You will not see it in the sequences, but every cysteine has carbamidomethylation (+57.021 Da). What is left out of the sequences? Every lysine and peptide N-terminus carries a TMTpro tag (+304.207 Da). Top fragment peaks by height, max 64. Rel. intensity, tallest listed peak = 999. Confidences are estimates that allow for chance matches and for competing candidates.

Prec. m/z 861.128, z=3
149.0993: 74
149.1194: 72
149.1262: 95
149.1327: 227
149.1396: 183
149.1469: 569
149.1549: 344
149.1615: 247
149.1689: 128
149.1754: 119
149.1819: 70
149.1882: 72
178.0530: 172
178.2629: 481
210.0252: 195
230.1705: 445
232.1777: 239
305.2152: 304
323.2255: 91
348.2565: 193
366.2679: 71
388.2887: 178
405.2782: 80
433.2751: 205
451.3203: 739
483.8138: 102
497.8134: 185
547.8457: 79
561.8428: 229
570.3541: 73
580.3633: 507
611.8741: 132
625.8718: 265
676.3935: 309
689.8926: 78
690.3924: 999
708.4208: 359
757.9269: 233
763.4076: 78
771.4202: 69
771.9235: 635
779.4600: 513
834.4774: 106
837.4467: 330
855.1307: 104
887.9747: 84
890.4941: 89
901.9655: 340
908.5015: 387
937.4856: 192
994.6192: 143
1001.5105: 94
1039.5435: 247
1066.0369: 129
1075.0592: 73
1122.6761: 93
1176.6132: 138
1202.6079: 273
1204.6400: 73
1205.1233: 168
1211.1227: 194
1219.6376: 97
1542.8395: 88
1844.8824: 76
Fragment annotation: 451.32 [y1 +K], 580.36 [y2 +E], 708.42 [y3 +Q], 779.46 [y4 +A], 908.50 [y5 +E], 1039.54 [y6 +M], 1202.61 [y7 +Y], 1075.06 [y12^2], 433.28 [b1 +Q], 994.62 [b3 +KE], 497.81 [b3^2], 1122.68 [b4 +Q], 561.84 [b4^2], 625.87 [b5^2 +Q], 690.39 [b6^2 +E], 1542.84 [b7 +Y], 771.92 [b7^2], 837.45 [b8^2 +M], 901.97 [b9^2 +E], 937.49 [b10^2 +A], 1001.51 [b11^2 +Q], 1066.04 [b12^2 +E], 890.49 [y5-H2O], 763.41 [b7-NH3^2], 405.28 [a1], 855.13 [precursor-H2O^3], 305.22 [tag ion]
Top candidate: QKEQQEYMEAQEK
How sure: 0.99
Explained intensity: 55% | Bond coverage: 11 of 12 | Precursor neutral mass: 2580.362 Da | Order not fixed by the main ion series: K2-E3

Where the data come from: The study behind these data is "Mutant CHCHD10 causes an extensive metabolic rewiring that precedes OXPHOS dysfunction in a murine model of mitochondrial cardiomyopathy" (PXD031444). Sample organism: Mus musculus. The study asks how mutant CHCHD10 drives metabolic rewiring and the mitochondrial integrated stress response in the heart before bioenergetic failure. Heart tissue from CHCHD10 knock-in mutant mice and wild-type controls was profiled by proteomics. Experimental condition: material: heart. Digestion: trypsin. Measured on Orbitrap Fusion Lumos (HCD).